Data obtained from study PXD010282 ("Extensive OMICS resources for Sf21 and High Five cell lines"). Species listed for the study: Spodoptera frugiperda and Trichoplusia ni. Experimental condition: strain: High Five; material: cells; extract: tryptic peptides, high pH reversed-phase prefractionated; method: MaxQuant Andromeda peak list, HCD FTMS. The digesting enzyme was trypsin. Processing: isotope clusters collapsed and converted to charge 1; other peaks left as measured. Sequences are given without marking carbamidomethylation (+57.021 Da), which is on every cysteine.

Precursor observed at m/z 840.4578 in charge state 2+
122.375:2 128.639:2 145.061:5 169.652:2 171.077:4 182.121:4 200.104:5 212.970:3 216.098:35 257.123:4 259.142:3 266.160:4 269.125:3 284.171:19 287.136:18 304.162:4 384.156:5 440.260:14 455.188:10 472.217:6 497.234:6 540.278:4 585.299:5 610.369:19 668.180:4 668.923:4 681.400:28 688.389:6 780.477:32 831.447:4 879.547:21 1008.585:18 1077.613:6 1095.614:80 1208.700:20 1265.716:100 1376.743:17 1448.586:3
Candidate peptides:
#1 SGAAQGLSEVVAGLGVHK (99%)
Theoretical neutral mass: 1678.9002 Da; Bond coverage: 13 of 17; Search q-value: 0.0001; Residues whose order the peaks leave open: S1-G2, G13-L14, G15-V16, H17-K18
Peak labels:
* 284.171 = y2
* 440.260 = y4
* 610.369 = y6
* 681.400 = y7
* 780.477 = y8
* 879.547 = y9
* 1008.585 = y10
* 1095.614 = y11
* 1208.700 = y12
* 1265.716 = y13
* 145.061 = b2
* 216.098 = b3
* 287.136 = b4
* 472.217 = b6
* 585.299 = b7
* 266.160 = y2-H2O
* 1077.613 = y11-H2O
* 1376.743 = y14-NH3
* 688.389 = y14-H2O²⁺
* 269.125 = b4-H2O
* 455.188 = b6-NH3
* 259.142 = a4
* 831.447 = parent-H2O²⁺
* 200.104 = internal-AQ
* 257.123 = internal-AQG